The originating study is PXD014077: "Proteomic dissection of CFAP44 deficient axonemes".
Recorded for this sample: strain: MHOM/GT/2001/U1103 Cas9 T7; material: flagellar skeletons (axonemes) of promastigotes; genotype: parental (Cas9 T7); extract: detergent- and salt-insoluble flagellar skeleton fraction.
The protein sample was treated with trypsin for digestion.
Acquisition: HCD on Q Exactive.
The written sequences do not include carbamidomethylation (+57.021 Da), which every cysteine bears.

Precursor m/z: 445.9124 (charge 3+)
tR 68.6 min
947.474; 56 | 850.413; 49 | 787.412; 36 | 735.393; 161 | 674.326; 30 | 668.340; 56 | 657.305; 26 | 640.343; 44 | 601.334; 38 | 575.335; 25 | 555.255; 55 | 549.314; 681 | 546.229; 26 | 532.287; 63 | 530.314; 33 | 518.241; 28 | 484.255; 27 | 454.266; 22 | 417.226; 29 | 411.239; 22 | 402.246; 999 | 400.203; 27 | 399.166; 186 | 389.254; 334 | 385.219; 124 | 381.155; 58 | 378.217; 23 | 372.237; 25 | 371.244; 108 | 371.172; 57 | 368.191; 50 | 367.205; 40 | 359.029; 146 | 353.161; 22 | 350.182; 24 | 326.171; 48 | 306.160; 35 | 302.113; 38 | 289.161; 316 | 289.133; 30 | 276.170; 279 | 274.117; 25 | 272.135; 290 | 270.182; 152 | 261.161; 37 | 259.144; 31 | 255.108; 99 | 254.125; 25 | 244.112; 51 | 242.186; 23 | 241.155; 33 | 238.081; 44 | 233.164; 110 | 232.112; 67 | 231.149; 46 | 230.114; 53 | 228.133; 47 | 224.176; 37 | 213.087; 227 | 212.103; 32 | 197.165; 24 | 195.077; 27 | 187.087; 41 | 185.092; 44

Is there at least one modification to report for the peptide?
No, there is none to report.

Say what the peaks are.
y2+ +NR = 289.161, y3+ +L = 402.246, y4+ +F = 549.314, y5+ +W = 735.393, y6+ +D = 850.413, y7+ +P = 947.474, b2+ +FK = 276.170, b3+ +I = 389.254, b5+ +PD = 601.334, b6+ +W = 787.412, y2-NH3+ = 272.135, y3-NH3+ = 385.219, y4-NH3+ = 532.287, b2-NH3+ = 259.144, b3-H2O+ = 371.244, internal PD-CO = 185.092, internal PD = 213.087, internal LN = 228.133, internal FL-CO = 233.164, internal KI = 242.186, internal FL = 261.161, internal DW-CO = 274.117, internal DW = 302.113, internal IPD = 326.171, internal PDW = 399.166, internal KIPD = 454.266

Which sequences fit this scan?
{"FKIPDWFLNR": 0.99}

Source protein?
Putative 40S ribosomal protein S18 (LMXM_36_0930, E9ASL3), residues 78 to 87.

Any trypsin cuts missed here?
The count is 1, after K2.